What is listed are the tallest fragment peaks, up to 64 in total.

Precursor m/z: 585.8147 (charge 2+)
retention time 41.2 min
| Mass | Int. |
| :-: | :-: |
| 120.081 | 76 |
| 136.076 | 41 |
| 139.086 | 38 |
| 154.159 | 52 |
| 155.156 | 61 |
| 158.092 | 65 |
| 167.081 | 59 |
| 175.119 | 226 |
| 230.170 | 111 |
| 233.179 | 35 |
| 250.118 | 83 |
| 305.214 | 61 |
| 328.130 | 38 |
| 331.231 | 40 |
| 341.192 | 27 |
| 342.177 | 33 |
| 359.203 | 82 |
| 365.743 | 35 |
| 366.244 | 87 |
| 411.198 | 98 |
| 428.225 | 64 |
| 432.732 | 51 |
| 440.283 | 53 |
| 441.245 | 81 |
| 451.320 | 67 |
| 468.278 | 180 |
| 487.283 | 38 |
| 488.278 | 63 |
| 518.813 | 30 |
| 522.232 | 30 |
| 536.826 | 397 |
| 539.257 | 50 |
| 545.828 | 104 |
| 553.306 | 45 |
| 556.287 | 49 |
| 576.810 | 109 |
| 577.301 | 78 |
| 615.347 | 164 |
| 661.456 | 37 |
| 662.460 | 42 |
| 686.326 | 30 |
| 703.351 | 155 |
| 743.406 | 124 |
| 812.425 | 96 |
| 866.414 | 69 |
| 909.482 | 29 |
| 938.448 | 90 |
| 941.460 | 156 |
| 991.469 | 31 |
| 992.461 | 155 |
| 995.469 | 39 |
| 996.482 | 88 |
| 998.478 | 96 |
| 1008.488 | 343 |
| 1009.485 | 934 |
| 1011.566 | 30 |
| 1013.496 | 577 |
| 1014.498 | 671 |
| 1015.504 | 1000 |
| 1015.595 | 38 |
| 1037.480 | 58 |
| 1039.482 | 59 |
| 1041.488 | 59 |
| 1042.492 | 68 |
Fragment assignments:
y1 175.12
y3 359.20
y4 428.23
y5 556.29
y6 703.35
b1 468.28
b2 615.35
b3 743.41
b4 812.43
b5 909.48
y1-NH3 158.09
y3-H2O 341.19
y3-NH3 342.18
y4-NH3 411.20
y5-NH3 539.26
y6-NH3 686.33
a1 440.28
parent-H2O 2+ 576.81
parent-NH3 2+ 577.30
immonium F 120.08
immonium Y 136.08
intact tag 305.21
Call: (+304.21)-YFQS(-18.01)PSR
Reliability: strong
Molecular formula: C48[13C]7H80N12[15N]2O14
Precursor mass error: -0.5 ppm
Bond coverage: 6 of 6
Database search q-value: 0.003
Source protein: Serine/arginine-rich splicing factor 7 (SRSF7, Q16629)
Organism: Homo sapiens

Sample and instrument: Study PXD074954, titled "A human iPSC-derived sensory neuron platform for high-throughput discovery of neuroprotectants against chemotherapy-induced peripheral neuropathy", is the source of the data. Derived from Homo sapiens. The study builds a human iPSC-derived sensory neuron model of paclitaxel-induced axon degeneration and screens kinase inhibitors for neuroprotection, identifying STE20 kinases (MAP4K4, MINK1, TNIK) as targets. This dataset holds the 24 high-pH reversed-phase fractions of one TMTpro 18plex phosphoproteome multiplex, in which the compared conditions are mixed within each run. Sample conditions: run type: fraction series; extract: Fe-NTA phosphopeptide enrichment; fraction: 10. enzyme=trypsin. Peptides were fragmented with HCD and the spectra were recorded on Orbitrap Ascend.